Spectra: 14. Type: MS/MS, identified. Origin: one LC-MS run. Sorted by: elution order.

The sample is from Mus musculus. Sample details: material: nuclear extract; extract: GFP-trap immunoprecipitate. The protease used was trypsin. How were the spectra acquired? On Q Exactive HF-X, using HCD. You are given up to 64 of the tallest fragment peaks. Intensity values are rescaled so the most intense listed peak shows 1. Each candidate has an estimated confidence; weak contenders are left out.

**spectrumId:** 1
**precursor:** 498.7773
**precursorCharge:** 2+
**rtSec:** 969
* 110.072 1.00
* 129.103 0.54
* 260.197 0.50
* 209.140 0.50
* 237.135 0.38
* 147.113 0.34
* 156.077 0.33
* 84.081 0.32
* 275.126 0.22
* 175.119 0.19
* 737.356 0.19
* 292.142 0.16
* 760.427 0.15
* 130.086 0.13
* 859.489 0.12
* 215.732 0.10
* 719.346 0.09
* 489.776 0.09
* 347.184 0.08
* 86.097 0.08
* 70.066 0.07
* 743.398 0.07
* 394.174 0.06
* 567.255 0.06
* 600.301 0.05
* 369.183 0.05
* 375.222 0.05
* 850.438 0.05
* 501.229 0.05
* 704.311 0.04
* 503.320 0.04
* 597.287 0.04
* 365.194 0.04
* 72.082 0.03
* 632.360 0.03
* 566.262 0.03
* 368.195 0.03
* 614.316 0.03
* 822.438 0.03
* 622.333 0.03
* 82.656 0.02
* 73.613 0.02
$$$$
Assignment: HVQEKDLK
Match probability: 99%
Peaks accounted for:
72.082	imm. V
84.081	imm. K-NH3
86.097	imm. L/I
110.072	imm. H
129.103	y1-H2O
130.086	y1-NH3
147.113	y1
209.140	a2
237.135	b2
260.197	y2
347.184	b3-H2O
365.194	b3
369.183	b6 2+
375.222	y3
489.776	prec-H2O 2+
501.229	QEKD internal
503.320	y4
622.333	b5
632.360	y5
719.346	b6-H2O
737.356	b6
743.398	y6-NH3
760.427	y6
850.438	b7
859.489	y7

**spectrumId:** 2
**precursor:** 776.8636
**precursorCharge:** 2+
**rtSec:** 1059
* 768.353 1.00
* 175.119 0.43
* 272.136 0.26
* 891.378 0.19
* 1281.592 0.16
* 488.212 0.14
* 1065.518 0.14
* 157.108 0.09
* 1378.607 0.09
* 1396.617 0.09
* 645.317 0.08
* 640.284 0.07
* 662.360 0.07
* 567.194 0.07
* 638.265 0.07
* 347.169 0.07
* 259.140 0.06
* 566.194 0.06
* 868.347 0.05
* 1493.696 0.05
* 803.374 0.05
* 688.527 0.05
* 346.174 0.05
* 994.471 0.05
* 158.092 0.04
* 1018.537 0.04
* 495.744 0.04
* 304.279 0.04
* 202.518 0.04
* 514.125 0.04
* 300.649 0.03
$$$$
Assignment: RDSEAGSSTPTTSTR
Match probability: 90%
Peaks accounted for:
157.108	y1-H2O
158.092	y1-NH3
175.119	y1
259.140	y2-NH3
272.136	b2
346.174	y3-NH3
488.212	b4
645.317	y6-NH3
768.353	prec-NH3 2+
891.378	b9
994.471	y10
1065.518	y11
1281.592	y13
1378.607	b14
1396.617	y14

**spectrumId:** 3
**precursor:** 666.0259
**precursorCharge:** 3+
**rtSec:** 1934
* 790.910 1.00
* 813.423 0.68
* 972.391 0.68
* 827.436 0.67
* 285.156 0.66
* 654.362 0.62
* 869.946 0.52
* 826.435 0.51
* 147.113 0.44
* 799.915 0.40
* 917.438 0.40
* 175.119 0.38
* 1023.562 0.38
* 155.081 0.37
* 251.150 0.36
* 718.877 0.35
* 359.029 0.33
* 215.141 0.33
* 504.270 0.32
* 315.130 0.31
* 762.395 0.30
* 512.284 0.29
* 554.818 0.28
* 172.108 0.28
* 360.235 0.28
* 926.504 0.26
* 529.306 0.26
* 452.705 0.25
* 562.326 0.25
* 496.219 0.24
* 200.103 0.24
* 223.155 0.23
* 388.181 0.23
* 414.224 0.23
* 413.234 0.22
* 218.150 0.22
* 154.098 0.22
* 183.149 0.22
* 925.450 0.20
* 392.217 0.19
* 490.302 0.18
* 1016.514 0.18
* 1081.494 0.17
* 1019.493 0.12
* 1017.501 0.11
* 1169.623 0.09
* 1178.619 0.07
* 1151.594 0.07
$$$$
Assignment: VGQIKEYHTLHQAVSSAK
Match probability: 90%
Peaks accounted for:
147.113	y1
218.150	y2
285.156	b3
392.217	y4
414.224	y8 2+
512.284	y10-H2O 2+
562.326	y6
790.910	y14-H2O 2+
799.915	y14 2+
827.436	y8
1023.562	y10-H2O
1169.623	b10
1178.619	y11

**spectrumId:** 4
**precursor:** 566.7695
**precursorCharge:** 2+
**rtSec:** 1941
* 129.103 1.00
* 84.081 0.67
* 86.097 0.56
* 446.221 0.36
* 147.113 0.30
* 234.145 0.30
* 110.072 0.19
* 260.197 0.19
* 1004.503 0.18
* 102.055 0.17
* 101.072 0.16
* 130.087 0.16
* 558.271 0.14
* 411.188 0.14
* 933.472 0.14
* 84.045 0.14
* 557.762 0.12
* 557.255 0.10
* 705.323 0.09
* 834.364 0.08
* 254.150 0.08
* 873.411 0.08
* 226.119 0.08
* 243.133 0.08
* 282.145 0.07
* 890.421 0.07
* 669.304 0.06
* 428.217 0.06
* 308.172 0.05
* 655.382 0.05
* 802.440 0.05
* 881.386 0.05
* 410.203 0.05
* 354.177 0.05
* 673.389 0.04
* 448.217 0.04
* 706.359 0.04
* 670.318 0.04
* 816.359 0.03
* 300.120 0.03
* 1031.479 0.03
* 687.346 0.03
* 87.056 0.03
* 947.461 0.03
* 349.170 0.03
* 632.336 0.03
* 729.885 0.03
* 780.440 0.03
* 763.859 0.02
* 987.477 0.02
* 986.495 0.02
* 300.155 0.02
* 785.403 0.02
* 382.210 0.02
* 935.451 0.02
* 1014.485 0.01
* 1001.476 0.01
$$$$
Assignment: QGLEMQPDSK
Match probability: 99%
Peaks accounted for:
84.045	imm. E-H2O
84.081	imm. K-NH3
86.097	imm. L/I
101.072	a1
102.055	imm. E
129.103	y1-H2O
130.087	y1-NH3
147.113	y1
226.119	QP internal
234.145	y2
243.133	LE internal
282.145	b3-NH3
300.120	PDS internal
300.155	GLE internal
349.170	y3
410.203	b4-H2O
411.188	b4-NH3
428.217	b4
446.221	y4
557.255	y5-NH3
557.762	prec-H2O 2+
669.304	b6-H2O
705.323	y6
816.359	y7-H2O
834.364	y7
881.386	b8-H2O
947.461	y8

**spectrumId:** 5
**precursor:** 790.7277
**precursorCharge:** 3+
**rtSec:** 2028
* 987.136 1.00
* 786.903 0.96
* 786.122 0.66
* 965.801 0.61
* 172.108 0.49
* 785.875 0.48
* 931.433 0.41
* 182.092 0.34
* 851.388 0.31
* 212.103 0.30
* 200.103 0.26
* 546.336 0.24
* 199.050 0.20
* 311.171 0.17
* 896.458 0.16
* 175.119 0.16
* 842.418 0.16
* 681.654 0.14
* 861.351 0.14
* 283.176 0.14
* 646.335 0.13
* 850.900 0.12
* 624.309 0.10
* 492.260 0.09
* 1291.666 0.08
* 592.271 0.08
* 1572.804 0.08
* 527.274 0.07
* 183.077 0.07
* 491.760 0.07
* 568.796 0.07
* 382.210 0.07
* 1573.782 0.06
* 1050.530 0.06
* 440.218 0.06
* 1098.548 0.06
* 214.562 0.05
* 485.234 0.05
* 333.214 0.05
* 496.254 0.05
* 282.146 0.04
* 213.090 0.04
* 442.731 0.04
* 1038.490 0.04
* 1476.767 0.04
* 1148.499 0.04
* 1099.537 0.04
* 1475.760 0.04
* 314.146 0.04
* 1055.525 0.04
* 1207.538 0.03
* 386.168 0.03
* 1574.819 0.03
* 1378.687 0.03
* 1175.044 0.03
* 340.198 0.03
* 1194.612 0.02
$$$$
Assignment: SSPNVANQPPSPGGKGPYTSGTAAK
Match probability: 90%
Peaks accounted for:
386.168	b4
485.234	b5
646.335	y14 2+
786.903	b17 2+
842.418	y18-NH3 2+
1098.548	y23 2+
1194.612	y13
1291.666	y14
1378.687	y15
1475.760	y16
1476.767	y16 isotope
1572.804	b17

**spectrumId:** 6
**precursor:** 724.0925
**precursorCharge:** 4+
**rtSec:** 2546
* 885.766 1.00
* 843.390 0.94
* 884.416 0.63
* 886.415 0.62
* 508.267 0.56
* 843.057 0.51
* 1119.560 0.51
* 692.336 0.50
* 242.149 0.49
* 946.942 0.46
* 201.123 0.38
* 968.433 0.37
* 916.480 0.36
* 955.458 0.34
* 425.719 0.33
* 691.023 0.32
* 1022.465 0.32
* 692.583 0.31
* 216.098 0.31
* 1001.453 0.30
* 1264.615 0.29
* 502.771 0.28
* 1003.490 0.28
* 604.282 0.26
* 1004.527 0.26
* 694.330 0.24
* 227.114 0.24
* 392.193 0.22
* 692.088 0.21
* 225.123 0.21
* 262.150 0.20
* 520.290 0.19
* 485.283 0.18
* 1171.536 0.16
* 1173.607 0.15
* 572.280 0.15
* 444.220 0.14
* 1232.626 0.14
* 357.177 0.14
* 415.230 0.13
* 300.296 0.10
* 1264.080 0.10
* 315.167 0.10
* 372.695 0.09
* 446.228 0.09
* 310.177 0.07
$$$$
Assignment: SRAEQMASVQNAQRENAGDRADFWR
Match probability: 90%
Peaks accounted for:
227.114	b2-NH3
315.167	SVQ internal
425.719	y6 2+
444.220	b4
508.267	y3
572.280	b5
604.282	y10 2+
694.330	y5

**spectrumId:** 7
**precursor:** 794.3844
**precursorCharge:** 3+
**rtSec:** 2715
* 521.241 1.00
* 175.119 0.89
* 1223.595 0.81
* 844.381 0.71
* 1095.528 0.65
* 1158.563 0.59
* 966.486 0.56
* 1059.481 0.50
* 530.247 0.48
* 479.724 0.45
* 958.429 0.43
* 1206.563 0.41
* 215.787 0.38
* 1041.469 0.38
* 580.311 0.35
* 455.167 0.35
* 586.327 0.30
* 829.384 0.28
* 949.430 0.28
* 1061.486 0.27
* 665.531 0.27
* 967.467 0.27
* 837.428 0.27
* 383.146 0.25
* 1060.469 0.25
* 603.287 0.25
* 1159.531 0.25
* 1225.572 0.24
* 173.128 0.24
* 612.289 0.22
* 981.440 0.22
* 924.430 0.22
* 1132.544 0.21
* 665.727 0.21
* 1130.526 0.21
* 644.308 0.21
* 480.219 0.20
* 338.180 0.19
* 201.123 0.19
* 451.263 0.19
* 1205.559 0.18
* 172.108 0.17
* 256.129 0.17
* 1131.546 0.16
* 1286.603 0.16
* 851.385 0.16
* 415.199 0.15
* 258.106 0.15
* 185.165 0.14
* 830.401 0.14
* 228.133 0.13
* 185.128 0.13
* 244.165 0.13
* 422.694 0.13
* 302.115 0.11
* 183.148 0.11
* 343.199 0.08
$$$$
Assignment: RHFSTAEETVQEEEKEIYR
Match probability: 99%
Peaks accounted for:
173.128	TV-CO internal
175.119	y1
201.123	TV internal
228.133	VQ internal
258.106	QE internal
338.180	y2
415.199	b7 2+
451.263	y3
479.724	b8 2+
521.241	b9-H2O 2+
530.247	b9 2+
580.311	y4
603.287	y9-H2O 2+
612.289	y9 2+
829.384	b7
958.429	b8
966.486	y7
1041.469	b9-H2O
1059.481	b9
1095.528	y8
1158.563	b10
1205.559	y9-H2O
1206.563	y9-NH3
1223.595	y9
1286.603	b11

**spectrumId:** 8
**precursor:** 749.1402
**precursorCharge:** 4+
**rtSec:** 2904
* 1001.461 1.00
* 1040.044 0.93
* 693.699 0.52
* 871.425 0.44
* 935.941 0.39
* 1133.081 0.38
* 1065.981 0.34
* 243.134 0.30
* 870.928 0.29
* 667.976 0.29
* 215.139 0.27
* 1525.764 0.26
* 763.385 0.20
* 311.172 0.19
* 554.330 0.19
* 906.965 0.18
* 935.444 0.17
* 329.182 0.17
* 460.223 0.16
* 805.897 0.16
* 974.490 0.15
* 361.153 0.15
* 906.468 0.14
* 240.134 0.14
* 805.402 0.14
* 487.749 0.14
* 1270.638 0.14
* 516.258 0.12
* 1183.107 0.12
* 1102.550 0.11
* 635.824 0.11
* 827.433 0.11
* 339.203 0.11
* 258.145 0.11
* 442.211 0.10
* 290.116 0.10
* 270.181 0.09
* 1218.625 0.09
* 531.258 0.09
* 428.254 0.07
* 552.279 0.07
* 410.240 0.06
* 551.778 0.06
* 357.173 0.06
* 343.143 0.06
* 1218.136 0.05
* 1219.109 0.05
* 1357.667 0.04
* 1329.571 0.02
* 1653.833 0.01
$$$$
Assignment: VAVSAMAVGEPGLASKPASPAAGPTQEEKSR
Match probability: 90%
Peaks accounted for:
240.134	PAA internal
258.145	AVS internal
270.181	b3
290.116	SAM internal
329.182	AVSA internal
339.203	b4-H2O
361.153	SAMA internal
410.240	b5-H2O
428.254	b5
487.749	y8 2+
516.258	y9 2+
551.778	y10 2+
552.279	y10 2+ isotope
554.330	PGLASK internal
635.824	y12 2+
693.699	y21 3+
763.385	y15 2+
827.433	y16 2+
906.468	y18 2+
906.965	y18 2+ isotope
974.490	y8
1040.044	y21 2+
1102.550	y10
1133.081	y23 2+
1218.136	y25 2+
1270.638	y12
1357.667	y13
1525.764	y15

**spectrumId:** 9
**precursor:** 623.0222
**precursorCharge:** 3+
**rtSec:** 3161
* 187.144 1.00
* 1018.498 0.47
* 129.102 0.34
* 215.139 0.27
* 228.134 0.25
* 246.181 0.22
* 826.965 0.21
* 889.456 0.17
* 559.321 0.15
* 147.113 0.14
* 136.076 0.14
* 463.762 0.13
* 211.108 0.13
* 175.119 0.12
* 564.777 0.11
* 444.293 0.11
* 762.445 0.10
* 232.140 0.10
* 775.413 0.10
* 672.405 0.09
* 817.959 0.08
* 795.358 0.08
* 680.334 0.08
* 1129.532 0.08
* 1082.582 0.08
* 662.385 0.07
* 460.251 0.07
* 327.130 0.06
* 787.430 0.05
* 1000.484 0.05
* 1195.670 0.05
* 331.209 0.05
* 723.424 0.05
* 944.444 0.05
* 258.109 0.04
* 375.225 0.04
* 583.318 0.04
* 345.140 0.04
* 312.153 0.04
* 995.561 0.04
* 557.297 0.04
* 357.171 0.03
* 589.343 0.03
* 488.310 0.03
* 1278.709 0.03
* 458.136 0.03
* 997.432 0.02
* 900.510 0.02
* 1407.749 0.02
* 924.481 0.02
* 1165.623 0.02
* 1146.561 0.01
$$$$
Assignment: TLESLKLSHEQLLEVK
Match probability: 99%
Peaks accounted for:
129.102	y1-H2O
147.113	y1
187.144	a2
215.139	b2
246.181	y2
258.109	EQ internal
375.225	y3
488.310	y4
589.343	y15 3+
662.385	y11 2+
762.445	y13 2+
817.959	y14-H2O 2+
826.965	y14 2+
995.561	y8
1082.582	y9
1195.670	y10

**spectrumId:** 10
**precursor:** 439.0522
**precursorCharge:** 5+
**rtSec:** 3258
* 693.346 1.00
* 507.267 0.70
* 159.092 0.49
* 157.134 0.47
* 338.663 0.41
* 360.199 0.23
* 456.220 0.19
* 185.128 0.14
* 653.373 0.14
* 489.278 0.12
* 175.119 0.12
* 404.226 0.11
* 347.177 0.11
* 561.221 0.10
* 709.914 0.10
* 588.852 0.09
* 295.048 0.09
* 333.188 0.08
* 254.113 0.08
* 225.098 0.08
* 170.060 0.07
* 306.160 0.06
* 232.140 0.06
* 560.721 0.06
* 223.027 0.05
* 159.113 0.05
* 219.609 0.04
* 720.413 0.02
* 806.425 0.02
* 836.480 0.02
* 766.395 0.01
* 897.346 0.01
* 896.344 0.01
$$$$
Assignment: ETSRISVLEALRHPIQVSR
Match probability: 90%
Peaks accounted for:
175.119	y1
456.220	b4-H2O
489.278	y4
588.852	y10 2+
653.373	y11 2+
709.914	y12 2+
836.480	y7

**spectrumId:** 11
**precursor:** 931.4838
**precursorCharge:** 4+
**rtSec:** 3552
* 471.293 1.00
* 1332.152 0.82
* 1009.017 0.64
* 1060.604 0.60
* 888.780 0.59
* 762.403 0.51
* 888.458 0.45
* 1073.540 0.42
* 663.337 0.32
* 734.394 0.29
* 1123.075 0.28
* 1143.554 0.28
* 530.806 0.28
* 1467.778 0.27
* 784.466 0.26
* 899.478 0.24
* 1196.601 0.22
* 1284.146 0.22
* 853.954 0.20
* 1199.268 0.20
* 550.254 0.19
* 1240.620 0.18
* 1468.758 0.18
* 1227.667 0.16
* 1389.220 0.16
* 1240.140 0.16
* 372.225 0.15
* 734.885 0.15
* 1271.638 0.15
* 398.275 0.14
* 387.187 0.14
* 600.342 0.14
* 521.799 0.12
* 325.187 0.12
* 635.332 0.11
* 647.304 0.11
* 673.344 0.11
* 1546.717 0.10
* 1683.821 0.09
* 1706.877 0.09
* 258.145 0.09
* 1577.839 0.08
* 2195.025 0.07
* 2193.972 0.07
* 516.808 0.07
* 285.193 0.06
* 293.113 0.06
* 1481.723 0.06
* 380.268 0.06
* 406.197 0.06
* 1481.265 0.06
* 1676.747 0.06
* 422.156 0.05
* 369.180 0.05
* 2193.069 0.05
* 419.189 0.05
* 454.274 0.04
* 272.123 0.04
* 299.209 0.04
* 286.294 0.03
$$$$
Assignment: KEEYIVGKLPSSFVEPVHSEPVKDEDALEPQVK
Match probability: 99%
Peaks accounted for:
258.145	b2
272.123	PSS internal
285.193	VGK internal
293.113	EY internal
299.209	GKL internal
325.187	PQV internal
369.180	b3-H2O
387.187	b3
398.275	IVGK internal
406.197	EYI internal
422.156	EEY internal
454.274	y4-NH3
471.293	y4
521.799	b9-H2O 2+
530.806	b9 2+
550.254	b4
600.342	y5
647.304	PSSFVE internal
663.337	b5
734.394	y13 2+
762.403	b6
784.466	y7
853.954	b15 2+
888.458	y24 3+
899.478	y8
1009.017	y18 2+
1060.604	b9
1073.540	y19 2+
1123.075	y20 2+
1143.554	y10
1196.601	y21 2+
1227.667	b11-NH3
1240.140	y22 2+
1271.638	y11
1332.152	y24 2+
1467.778	y13
1481.265	y27 2+
1577.839	b14
1683.821	y15
1706.877	b15

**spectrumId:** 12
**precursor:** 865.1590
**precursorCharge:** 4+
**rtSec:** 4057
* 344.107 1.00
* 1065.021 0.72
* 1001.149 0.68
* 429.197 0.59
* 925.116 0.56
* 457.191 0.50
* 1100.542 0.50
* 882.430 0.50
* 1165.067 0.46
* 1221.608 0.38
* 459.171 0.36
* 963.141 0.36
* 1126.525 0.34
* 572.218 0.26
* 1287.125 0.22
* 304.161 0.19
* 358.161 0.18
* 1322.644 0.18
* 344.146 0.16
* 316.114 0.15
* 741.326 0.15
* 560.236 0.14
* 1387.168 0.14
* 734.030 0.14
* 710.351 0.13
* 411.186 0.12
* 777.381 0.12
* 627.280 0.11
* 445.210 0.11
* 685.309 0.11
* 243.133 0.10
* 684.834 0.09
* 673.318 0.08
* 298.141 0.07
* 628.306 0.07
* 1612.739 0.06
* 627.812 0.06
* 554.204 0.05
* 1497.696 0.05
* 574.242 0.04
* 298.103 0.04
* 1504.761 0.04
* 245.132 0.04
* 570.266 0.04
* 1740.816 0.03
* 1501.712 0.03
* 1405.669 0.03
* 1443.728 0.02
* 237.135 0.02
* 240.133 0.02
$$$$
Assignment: (ac)-ADDIDIEAMLEAPYKKDENKLNSANGHEER
Match probability: 99%
Peaks accounted for:
243.133	IE internal
245.132	ML internal
298.141	EAP internal
304.161	y2
316.114	a3
344.107	b3
344.146	DDI internal
358.161	DIE internal
429.197	a4
445.210	IEAM internal
457.191	b4
459.171	DDID internal
554.204	b5-H2O
570.266	y4
572.218	b5
627.280	y5
627.812	y11 2+
684.834	y12 2+
685.309	b6
710.351	y18 3+
734.030	y19 3+
741.326	y6
925.116	y24 3+
1001.149	y26 3+
1065.021	y18 2+
1100.542	y19 2+
1126.525	y10
1165.067	y20 2+
1221.608	y21 2+
1287.125	y22 2+
1322.644	y23 2+
1387.168	y24 2+
1443.728	y25 2+
1497.696	y13
1612.739	y14
1740.816	y15

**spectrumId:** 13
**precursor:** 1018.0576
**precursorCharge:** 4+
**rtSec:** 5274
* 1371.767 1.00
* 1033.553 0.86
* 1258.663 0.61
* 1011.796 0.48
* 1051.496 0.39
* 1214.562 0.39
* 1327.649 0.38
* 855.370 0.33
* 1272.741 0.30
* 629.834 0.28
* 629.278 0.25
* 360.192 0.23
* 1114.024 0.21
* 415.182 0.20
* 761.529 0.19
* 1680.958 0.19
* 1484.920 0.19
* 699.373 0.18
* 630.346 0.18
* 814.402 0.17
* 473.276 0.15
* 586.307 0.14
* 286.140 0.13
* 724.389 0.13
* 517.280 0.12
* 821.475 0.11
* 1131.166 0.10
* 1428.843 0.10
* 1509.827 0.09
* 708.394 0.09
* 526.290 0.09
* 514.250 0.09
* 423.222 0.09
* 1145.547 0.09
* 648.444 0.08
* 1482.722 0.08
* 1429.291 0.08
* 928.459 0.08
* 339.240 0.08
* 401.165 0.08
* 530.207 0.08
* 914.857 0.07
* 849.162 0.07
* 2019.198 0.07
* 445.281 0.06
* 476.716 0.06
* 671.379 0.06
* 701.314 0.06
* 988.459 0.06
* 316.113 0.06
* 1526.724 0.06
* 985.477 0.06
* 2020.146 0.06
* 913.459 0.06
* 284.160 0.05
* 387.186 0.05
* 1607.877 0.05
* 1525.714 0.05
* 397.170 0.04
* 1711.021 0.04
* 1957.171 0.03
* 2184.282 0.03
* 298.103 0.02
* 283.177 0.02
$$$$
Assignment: VEGEVDPEPVYIPTPSVIEPIKPLVLPQPDLSSTTKGK
Match probability: 90%
Peaks accounted for:
284.160	PSV internal
286.140	b3
298.103	EGE-H2O internal
316.113	EGE internal
339.240	PIK internal
360.192	PVY internal
387.186	a4
397.170	b4-H2O
401.165	GEVD internal
415.182	b4
423.222	PEPV internal
473.276	PVYI internal
514.250	b5
517.280	y10 2+
526.290	PSVIE internal
629.278	b6
629.834	y12 2+
648.444	PIKPLV internal
671.379	PVYIPT internal
699.373	PEPVYI internal
708.394	y7
821.475	y8
855.370	b8
914.857	y26 3+
1033.553	y10
1051.496	b10
1131.166	y21 2+
1214.562	b11
1258.663	y12
1272.741	y24 2+
1327.649	b12
1371.767	y13
1509.827	b28-H2O 2+
1680.958	y16
2019.198	y19

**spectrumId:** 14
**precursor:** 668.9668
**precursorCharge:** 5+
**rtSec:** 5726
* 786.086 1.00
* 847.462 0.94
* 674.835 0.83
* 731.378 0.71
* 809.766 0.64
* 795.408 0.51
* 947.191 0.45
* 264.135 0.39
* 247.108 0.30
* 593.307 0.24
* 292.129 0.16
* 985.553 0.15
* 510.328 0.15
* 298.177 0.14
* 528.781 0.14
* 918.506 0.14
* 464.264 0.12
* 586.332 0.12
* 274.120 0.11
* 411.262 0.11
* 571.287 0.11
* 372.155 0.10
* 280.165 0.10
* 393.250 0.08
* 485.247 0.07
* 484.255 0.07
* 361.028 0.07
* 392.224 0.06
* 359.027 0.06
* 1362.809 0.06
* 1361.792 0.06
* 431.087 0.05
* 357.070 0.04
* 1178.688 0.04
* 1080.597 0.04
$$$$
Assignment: QYPISLVLAPTRELAVQIYEEARKFSYR
Match probability: 90%
Peaks accounted for:
264.135	a2
274.120	b2-H2O
280.165	PIS-H2O internal
292.129	b2
298.177	PIS internal
372.155	b3-NH3
411.262	PISL internal
464.264	y7 2+
484.255	b4-H2O
485.247	b4-NH3
510.328	PISLV internal
528.781	y8 2+
571.287	b5-H2O
593.307	y9 2+
674.835	y10 2+
731.378	y11 2+
786.086	y19 3+
795.408	y12 2+
809.766	y20 3+
847.462	y21 3+
947.191	y24 3+